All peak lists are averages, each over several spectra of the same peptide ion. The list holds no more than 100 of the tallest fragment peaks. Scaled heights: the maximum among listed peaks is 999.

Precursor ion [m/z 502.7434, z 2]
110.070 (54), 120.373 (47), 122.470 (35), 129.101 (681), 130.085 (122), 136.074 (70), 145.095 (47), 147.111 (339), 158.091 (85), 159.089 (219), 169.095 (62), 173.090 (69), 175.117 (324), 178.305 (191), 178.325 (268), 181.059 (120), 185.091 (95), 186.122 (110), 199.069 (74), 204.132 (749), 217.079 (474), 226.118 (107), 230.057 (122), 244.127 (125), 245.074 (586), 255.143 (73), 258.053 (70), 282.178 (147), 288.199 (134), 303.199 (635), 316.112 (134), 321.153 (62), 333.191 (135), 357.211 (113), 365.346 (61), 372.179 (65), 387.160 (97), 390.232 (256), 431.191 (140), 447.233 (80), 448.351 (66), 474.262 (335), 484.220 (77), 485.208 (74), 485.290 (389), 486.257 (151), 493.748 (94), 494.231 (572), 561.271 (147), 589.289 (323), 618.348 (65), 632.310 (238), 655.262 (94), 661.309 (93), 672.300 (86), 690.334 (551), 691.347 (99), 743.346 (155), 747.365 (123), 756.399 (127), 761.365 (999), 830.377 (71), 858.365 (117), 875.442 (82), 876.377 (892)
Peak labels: 147.111 y1 +K, 333.191 y2 +W, 447.233 y3 +N, 561.271 y5 +GG, 632.310 y6 +A, 761.365 y7 +E, 876.377 y8 +D, 244.127 b2 +KD, 672.300 b7, 858.365 b8 +W, 129.101 y1-18, 130.085 y1-17, 743.346 y7-18, 372.179 y7-18(2+), 226.118 b2-18, 655.262 b7-17, 830.377 a8, 494.231 prec-17(2+), 316.112 internal DEA, 159.089 Imm-W
Match: KDEAGGNWK - confident, 99%
Molecular formula: C43H65N13O15
Backbone bonds with an ion: 7 of 8
From protein: UPF0337 protein YjbJ (yjbJ, P68206)
Protein's organism: Escherichia coli
Residues whose order the peaks leave open: none

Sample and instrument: Taxon: Escherichia coli. The experiment used HCD for fragmentation.